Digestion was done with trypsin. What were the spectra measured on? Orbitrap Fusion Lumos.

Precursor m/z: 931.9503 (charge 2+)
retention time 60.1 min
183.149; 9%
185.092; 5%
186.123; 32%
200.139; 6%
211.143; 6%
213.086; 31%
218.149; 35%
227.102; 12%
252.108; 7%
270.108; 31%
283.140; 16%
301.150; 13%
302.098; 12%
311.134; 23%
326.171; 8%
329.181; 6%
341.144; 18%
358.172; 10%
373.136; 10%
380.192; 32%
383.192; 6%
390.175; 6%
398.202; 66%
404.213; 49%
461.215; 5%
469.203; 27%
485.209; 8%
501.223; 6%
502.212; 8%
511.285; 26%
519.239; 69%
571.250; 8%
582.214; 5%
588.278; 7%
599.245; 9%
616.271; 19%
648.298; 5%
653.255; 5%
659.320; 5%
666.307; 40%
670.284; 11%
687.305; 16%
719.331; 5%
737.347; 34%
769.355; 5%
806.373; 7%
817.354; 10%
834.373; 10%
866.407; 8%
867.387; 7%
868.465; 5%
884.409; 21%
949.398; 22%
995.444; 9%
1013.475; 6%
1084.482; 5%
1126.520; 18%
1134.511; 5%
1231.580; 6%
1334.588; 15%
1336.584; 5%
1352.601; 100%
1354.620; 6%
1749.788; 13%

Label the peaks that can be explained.
218.149  y2 +AK
404.213  y4 +GE
519.239  y5 +N[Deamidated]
666.307  y6 +F
737.347  y7 +A
884.409  y8 +F
1126.520  y10 +NQ
1352.601  y12 +PE
769.355  y14^2 +GK
1749.788  y16 +PD
211.143  b2 +IP
326.171  b3 +D
383.192  b4 +G
511.285  b5 +K
200.139  y2-18
329.181  y3-18
501.223  y5-18
502.212  y5-17
648.298  y6-18
719.331  y7-18
866.407  y8-18
867.387  y8-17
995.444  y9-17
1334.588  y12-18
183.149  a2
185.092  PD-28 internal
186.123  GK internal
213.086  PD internal
227.102  PE internal
270.108  PDG internal
301.150  DGK internal
302.098  N[Deamidated]GE internal
341.144  PEN internal
373.136  N[Deamidated]GEA internal
390.175  NQF internal
398.202  PDGK internal
461.215  NQFA internal
469.203  PENQ internal
616.271  PENQF internal
687.305  PENQFA internal

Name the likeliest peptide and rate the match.
IPDGKPENQFAFN[Deamidated]GEAK [very strong]

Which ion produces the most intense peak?
It is y12 at m/z 1352.601: the last 12 residues (PENQFAFNGEAK), charge 1+.

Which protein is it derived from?
Inorganic pyrophosphatase (g.23626, A0A1B6EPR7, Cuerna arida), residues 229 to 245.